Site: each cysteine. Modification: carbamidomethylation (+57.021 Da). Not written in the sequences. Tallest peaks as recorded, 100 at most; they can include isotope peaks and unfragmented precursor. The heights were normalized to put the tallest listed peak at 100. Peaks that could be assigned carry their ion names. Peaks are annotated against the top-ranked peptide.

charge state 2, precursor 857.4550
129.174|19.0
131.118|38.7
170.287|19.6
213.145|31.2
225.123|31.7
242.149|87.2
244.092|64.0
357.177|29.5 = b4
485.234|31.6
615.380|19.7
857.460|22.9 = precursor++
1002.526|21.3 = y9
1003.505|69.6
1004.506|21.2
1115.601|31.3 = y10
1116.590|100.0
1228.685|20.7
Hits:
- ADLGLEIGQEVDSVIR [60%]
Observed mass: 1712.895 Da

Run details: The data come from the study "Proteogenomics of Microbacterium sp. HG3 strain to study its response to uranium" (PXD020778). The sample was obtained from Microbacterium sp. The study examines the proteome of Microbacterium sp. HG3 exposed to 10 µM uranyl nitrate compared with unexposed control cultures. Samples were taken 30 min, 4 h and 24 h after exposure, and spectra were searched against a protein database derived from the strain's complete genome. Recorded for this sample: strain: HG3. Proteins were proteolysed with trypsin. Spectra were acquired on Q Exactive HF.